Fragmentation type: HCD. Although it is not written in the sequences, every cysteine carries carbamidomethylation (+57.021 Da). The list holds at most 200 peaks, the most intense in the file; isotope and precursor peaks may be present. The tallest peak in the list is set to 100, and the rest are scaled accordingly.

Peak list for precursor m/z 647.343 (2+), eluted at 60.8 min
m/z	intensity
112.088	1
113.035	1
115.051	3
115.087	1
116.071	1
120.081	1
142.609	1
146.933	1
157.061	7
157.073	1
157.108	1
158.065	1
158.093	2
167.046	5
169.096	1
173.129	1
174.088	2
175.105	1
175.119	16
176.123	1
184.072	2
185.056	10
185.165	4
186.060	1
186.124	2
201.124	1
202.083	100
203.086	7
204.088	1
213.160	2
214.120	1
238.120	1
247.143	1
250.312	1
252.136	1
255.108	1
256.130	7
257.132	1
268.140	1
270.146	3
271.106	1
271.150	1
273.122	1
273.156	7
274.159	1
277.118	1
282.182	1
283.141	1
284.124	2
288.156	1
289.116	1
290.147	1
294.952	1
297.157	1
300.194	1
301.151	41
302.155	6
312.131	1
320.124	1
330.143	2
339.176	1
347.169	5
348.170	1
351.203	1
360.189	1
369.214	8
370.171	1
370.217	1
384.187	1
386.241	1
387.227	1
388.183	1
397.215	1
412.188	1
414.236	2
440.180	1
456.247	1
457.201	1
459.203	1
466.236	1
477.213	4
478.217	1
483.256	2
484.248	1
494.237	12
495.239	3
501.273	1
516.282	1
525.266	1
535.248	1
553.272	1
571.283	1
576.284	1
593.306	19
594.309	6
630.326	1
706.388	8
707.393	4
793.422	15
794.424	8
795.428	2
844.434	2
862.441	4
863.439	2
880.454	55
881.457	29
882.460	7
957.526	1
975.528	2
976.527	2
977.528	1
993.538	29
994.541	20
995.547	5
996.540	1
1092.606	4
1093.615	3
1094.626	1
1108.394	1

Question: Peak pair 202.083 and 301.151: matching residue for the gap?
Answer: The difference is 99.068, which corresponds to valine (V), residue mass 99.068.

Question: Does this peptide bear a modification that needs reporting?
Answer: Negative.

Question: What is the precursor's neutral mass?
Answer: 1292.671 Da, i.e. (m/z − 1.00728) × 2.

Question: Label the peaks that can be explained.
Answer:
ion	m/z
immonium R-NH3	112.088
immonium F	120.081
y(1)-H2O+	157.108
y(1)-NH3+	158.093
internal-IS-CO	173.129
a(2)+	174.088
y(1)+	175.119
y(1)+ isotope	176.123
b(2)-H2O+	184.072
b(2)-NH3+	185.056
internal-VI-CO	185.165
b(2)-NH3+ isotope	186.060
internal-NV-CO	186.124
internal-IS	201.124
b(2)+	202.083
b(2)+ isotope	203.086
b(2)+ 2nd isotope	204.088
internal-VI	213.160
internal-NV	214.120
internal-VF	247.143
internal-ISS-H2O	270.146
internal-ISS-H2O isotope	271.150
y(2)-NH3+	273.122
a(3)+	273.156
a(3)+ isotope	274.159
internal-VIS-H2O	282.182
b(3)-H2O+	283.141
b(3)-NH3+	284.124
internal-ISS	288.156
y(2)+	290.147
internal-VIS	300.194
b(3)+	301.151
b(3)+ isotope	302.155
internal-FGD	320.124
y(3)-NH3+	330.143
y(3)+	347.169
y(3)+ isotope	348.170
a(4)+	386.241
internal-VISS	387.227
y(7)++	397.215
b(4)+	414.236
y(4)-NH3+	477.213
y(4)-NH3+ isotope	478.217
b(5)-H2O+	483.256
y(4)+	494.237
y(4)+ isotope	495.239
b(5)+	501.273
y(5)-NH3+	576.284
y(5)+	593.306
y(5)+ isotope	594.309
y(6)+	706.388
y(6)+ isotope	707.393
y(7)+	793.422
y(7)+ isotope	794.424
y(7)+ 2nd isotope	795.428
y(8)-H2O+	862.441
y(8)-H2O+ isotope	863.439
y(8)+	880.454
y(8)+ isotope	881.457
y(8)+ 2nd isotope	882.460
y(9)-H2O+	975.528
y(9)+	993.538
y(9)+ isotope	994.541
y(9)+ 2nd isotope	995.547
y(10)+	1092.606
y(10)+ isotope	1093.615
y(10)+ 2nd isotope	1094.626

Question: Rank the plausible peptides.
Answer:
1) SNVISSIVFGDR 99%